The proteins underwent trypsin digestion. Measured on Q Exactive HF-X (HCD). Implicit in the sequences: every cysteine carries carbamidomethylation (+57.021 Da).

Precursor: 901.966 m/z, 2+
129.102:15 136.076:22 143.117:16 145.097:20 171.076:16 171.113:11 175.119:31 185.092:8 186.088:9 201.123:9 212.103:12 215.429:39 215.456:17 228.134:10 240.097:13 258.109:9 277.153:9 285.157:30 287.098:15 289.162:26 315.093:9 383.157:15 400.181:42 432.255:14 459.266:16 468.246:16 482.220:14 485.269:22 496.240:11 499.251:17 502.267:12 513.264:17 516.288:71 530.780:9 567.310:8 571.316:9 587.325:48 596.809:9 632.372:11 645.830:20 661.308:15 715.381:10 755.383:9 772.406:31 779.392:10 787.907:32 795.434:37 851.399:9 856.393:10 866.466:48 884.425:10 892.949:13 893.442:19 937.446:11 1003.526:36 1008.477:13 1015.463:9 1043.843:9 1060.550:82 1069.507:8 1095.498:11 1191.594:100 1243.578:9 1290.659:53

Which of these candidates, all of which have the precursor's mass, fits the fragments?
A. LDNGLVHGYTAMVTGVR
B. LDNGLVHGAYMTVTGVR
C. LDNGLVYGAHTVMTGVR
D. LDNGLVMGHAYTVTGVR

Choice D, LDNGLVMGHAYTVTGVR.

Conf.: 99%
Marked peaks:
| m/z | ion |
|---|---|
| 136.08 | Imm-Y |
| 143.12 | int GL-28 |
| 171.11 | int GL |
| 175.12 | y1 |
| 201.12 | a2 |
| 285.16 | int NGL |
| 287.10 | int DNG |
| 383.16 | b4-17 |
| 400.18 | b4 |
| 432.26 | y4 |
| 485.27 | a5 |
| 496.24 | b5-17 |
| 502.27 | y9^2 |
| 513.26 | b5 |
| 530.78 | y10^2 |
| 632.37 | y6 |
| 645.83 | y12^2 |
| 779.39 | y15-17^2 |
| 787.91 | y15^2 |
| 795.43 | y7 |
| 866.47 | y8 |
| 892.95 | prec-18^2 |
| 893.44 | prec-17^2 |
| 937.45 | b9 |
| 1003.53 | y9 |
| 1008.48 | b10 |
| 1060.55 | y10 |
| 1191.59 | y11 |
| 1290.66 | y12 |